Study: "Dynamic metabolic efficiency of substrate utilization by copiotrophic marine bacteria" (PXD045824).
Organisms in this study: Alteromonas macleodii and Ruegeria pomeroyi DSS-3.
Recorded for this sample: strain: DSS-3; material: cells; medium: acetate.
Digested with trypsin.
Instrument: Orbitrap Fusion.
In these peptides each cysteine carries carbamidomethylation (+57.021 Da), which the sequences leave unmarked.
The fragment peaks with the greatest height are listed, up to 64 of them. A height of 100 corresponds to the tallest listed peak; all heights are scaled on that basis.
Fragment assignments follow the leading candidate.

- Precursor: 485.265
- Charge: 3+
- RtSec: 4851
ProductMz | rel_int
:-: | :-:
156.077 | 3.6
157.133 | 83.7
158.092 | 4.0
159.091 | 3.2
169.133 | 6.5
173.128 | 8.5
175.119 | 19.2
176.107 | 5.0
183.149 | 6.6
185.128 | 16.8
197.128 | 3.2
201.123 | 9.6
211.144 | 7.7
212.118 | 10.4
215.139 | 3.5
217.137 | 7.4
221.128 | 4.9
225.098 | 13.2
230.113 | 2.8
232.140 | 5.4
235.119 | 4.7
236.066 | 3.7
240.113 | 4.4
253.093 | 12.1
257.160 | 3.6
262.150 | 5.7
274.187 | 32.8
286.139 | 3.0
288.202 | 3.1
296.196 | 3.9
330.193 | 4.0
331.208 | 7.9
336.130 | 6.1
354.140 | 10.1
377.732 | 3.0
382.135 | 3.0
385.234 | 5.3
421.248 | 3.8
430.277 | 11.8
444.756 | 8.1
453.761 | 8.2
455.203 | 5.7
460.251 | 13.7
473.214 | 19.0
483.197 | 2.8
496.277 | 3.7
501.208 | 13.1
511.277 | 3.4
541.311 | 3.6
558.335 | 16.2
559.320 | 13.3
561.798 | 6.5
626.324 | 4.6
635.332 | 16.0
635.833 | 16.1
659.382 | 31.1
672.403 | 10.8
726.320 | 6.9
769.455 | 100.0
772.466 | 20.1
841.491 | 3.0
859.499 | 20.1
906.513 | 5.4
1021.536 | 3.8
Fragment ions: 157.133: a2, 158.092: y1-NH3, 175.119: y1, 183.149: internal-PL-CO, 185.128: b2, 211.144: internal-PL, 225.098: internal-DH-CO, 235.119: internal-HP, 253.093: internal-DH, 257.160: y2-NH3, 274.187: y2, 286.139: internal-VGE, 336.130: internal-TDH-H2O, 354.140: internal-TDH, 385.234: y7++, 444.756: y8-H2O++, 453.761: y8++, 460.251: y4, 496.277: internal-PLVGE, 501.208: internal-FTDH, 511.277: y9++, 541.311: y5-H2O, 559.320: y5, 561.798: y10++, 626.324: y11-H2O++, 635.332: y11++, 635.833: y11++ isotope, 672.403: y6, 769.455: y7, 906.513: y8, 1021.536: y9
Likeliest peptide: AIFTDHPLVGEVR (confidence 99%)
Modifications: none
Chemical formula: C66H104N18O19
Theoretical neutral mass: 1452.7725 Da
Intensity explained: 64%
Cleavages seen: 10 of 12
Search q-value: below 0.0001
From protein: Aminotransferase, class III family (SPO1166, Q5LU89)
Precursor neutral mass: 1452.773 Da
Order not shown by the fragments: A1-I2, G10-E11